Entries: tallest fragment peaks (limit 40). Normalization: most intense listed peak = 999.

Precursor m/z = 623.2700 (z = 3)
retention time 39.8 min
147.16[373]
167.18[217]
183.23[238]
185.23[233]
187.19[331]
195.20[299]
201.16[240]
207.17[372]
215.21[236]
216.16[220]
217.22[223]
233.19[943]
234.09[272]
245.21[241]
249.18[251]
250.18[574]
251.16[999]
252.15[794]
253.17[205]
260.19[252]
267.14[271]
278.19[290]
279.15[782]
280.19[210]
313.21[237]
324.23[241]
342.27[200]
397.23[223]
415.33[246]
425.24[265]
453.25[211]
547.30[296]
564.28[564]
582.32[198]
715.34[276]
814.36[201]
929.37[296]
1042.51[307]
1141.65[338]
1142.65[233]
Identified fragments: 251.16 a2+; 278.19 b4++; 279.15 b2+; 313.21 y2+; 564.28 y4+
Suggested sequence: YDEFGHEVDLVHNYM
Confidence in the match: 0.60
Neutral mass: 1866.788 Da

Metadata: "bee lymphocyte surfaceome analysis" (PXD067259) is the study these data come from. Species of origin: Apis mellifera. The sample: material: hemocytes; extract: cell-surface tryptic shaving peptides. Enzyme used for proteolysis: trypsin. Instrument and fragmentation method: Orbitrap Exploris 240, HCD. Fragment tolerance: 0.5 m/z.